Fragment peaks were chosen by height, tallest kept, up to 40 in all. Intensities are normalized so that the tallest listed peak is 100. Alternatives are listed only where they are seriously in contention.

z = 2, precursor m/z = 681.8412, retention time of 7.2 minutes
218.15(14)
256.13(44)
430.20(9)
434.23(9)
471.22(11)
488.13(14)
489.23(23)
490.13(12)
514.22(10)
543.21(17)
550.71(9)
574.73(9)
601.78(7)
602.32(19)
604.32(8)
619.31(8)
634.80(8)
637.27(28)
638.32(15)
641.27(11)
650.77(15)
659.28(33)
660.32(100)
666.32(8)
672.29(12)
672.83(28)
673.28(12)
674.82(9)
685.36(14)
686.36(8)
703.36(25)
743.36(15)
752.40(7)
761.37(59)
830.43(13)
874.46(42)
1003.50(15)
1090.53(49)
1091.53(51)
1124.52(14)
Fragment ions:
- y2, 218.15
- y4, 434.23
- y6, 660.32
- y7, 761.37
- y8, 874.46
- y9, 1003.50
- y10, 1090.53
- y11^2, 638.32
- b4, 489.23
- b5, 602.32
- b6, 703.36
- y7-H2O, 743.36
- b2-NH3, 256.13
- b4-H2O, 471.22
- b6-H2O, 685.36
- precursor-H2O^2, 672.83
- y10 13C, 1091.53
Candidate sequences: {"SK(+57.02)SEITPETDAK": "likely"}
Precursor neutral mass: 1361.668 Da

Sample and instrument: Taxonomy: Adineta vaga. Sample conditions: material: whole animal soluble protein extract. Protease used: trypsin. For these measurements the instrument was timsTOF Pro.